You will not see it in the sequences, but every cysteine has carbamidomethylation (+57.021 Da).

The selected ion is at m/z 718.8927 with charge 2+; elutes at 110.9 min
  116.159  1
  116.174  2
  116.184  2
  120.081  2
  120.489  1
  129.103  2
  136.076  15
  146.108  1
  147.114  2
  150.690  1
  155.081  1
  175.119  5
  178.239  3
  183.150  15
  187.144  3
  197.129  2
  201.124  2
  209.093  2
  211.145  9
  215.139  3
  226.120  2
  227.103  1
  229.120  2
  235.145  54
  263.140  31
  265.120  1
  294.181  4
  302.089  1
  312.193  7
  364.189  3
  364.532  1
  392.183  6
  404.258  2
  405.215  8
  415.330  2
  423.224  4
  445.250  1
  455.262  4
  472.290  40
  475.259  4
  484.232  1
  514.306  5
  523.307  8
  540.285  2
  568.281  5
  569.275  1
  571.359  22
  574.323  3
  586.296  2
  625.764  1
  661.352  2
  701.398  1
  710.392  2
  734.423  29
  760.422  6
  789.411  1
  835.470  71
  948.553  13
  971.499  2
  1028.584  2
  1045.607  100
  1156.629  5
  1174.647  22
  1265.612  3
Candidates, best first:
1. YVEPITYVPVTR, probability 99%
Formula: C68H105N15O19 | Monoisotopic mass: 1435.7711 Da | Backbone bonds with an ion: 8 of 11 | Measured neutral mass: 1435.771 Da | Stretches of unproven order: Y1-V2, P9-T11
Matched peaks: 136.076 (imm. Y), 175.119 (y1), 183.150 (int(PI-CO)), 187.144 (int(IT-CO)), 197.129 (int(VP)), 201.124 (int(VT)), 209.093 (int(EP-H2O)), 211.145 (int(PI)), 215.139 (int(IT)), 227.103 (int(EP)), 229.120 (int(VE)), 235.145 (a2), 263.140 (b2), 265.120 (int(TY)), 294.181 (int(PIT-H2O)), 312.193 (int(PIT)), 364.189 (a3), 392.183 (b3), 455.262 (y4-NH3), 472.290 (y4), 475.259 (int(PITY)), 514.306 (y9-H2O++), 523.307 (y9++), 571.359 (y5), 574.323 (int(PITYV)), 734.423 (y6), 835.470 (y7), 948.553 (y8), 1028.584 (y9-NH3), 1045.607 (y9), 1174.647 (y10)

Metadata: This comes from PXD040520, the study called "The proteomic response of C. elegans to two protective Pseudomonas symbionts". Sample organism: Caenorhabditis elegans. Experimental condition: material: whole body; genotype: wild type; treatment: Pseudomonas lurida MYb11; time: 12 h post L4 (young adult); medium: peptone-free medium plates. Enzyme used for proteolysis: trypsin. Recorded with HCD fragmentation (instrument: Orbitrap Fusion Lumos).